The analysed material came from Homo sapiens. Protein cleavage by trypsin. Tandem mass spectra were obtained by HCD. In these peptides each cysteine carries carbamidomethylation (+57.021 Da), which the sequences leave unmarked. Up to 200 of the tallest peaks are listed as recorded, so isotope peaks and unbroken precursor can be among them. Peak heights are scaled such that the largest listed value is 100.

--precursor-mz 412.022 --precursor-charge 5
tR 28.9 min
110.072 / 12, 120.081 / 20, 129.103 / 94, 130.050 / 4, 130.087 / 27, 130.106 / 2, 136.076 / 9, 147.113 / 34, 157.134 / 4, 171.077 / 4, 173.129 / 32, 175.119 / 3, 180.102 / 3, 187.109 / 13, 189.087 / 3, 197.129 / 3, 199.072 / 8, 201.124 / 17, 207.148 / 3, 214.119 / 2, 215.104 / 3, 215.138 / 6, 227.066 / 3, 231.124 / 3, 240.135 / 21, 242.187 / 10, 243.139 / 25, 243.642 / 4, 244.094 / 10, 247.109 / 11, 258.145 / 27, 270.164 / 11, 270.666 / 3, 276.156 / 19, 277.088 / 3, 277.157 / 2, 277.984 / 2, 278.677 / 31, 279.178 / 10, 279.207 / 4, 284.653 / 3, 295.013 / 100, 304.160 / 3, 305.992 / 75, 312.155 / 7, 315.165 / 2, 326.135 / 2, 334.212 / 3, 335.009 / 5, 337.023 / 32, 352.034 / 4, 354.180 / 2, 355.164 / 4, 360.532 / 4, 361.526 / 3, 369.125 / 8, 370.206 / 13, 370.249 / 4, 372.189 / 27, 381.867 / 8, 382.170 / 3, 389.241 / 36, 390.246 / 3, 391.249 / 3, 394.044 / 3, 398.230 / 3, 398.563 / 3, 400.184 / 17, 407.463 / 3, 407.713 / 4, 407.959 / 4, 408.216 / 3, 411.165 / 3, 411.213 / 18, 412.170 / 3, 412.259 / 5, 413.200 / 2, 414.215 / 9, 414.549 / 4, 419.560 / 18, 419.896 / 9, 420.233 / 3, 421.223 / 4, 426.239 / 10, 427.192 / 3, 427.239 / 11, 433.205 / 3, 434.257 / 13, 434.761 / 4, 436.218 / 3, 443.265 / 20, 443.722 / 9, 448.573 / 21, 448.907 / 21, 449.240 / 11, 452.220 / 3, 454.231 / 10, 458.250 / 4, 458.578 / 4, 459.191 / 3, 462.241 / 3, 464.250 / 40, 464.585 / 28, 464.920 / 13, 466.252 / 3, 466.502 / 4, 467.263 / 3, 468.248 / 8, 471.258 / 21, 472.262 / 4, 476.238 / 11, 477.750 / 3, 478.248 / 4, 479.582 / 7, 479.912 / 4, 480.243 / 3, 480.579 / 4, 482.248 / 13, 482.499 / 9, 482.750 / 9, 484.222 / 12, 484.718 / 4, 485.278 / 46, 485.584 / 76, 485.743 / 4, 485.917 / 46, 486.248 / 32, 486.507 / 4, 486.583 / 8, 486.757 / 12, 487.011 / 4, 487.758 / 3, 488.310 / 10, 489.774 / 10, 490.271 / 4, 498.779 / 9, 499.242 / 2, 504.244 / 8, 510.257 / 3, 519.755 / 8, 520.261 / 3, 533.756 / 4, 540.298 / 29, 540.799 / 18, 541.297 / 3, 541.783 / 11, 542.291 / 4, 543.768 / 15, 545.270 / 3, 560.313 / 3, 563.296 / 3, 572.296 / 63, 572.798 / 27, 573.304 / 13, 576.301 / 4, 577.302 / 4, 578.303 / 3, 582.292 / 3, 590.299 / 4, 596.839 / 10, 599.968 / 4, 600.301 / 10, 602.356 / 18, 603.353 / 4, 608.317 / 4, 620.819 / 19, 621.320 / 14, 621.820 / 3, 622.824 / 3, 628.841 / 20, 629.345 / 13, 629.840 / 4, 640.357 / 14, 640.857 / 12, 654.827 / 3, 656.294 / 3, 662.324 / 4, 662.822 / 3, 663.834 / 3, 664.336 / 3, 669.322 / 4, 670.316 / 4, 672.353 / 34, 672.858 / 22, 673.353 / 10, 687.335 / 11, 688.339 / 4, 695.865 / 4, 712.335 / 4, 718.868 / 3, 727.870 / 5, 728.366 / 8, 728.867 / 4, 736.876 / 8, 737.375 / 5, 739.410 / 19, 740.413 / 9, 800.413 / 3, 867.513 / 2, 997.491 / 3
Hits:
* IKQDVESLM(ox)EKHNVLEK [very high, 99%]
Molecular formula: C88H150N24O30S; Share of listed intensity explained: 50%; Source protein: Coiled-coil domain-containing protein 91 (CCDC91, Q7Z6B0); Organism: Homo sapiens
Matched peaks:
110.072 → immonium H
129.103 → y1-H2O
130.087 → y1-NH3
130.106 → y1-H2O isotope
147.113 → y1
242.187 → b2
243.139 → b4 2+
243.642 → b4 2+ isotope
258.145 → y2-H2O
276.156 → y2
277.157 → y2 isotope
370.206 → y6 2+
370.249 → b3
372.189 → internal-KQD
381.867 → y9 3+
389.241 → y3
390.246 → y3 isotope
419.560 → y10 3+
419.896 → y10 3+ isotope
420.233 → y10 3+ 2nd isotope
434.257 → y7 2+
434.761 → y7 2+ isotope
448.573 → y11 3+
448.907 → y11 3+ isotope
449.240 → y11 3+ 2nd isotope
467.263 → b4-H2O
468.248 → b4-NH3
471.258 → internal-KQDV
472.262 → internal-KQDV isotope
485.278 → b4
485.584 → b12 3+
485.917 → b12 3+ isotope
486.248 → b12 3+ 2nd isotope
486.583 → b12 3+ 3rd isotope
488.310 → y4
489.774 → y8-H2O 2+
490.271 → y8-H2O 2+ isotope
498.779 → y8 2+
540.298 → y9-CH4SO 2+
540.799 → y9-CH4SO 2+ isotope
541.297 → y9-CH4SO 2+ 2nd isotope
563.296 → y9-H2O 2+
572.296 → y9 2+
572.798 → y9 2+ isotope
573.304 → y9 2+ 2nd isotope
596.839 → y10-CH4SO 2+
602.356 → y5
628.841 → y10 2+
629.345 → y10 2+ isotope
640.357 → y11-CH4SO 2+
640.857 → y11-CH4SO 2+ isotope
663.834 → y11-NH3 2+
664.336 → y11-NH3 2+ isotope
672.353 → y11 2+
672.858 → y11 2+ isotope
718.868 → b12-H2O 2+
727.870 → b12 2+
728.366 → y12-NH3 2+
728.867 → y12-NH3 2+ isotope
736.876 → y12 2+
737.375 → y12 2+ isotope
739.410 → y6
740.413 → y6 isotope
800.413 → b7
867.513 → y7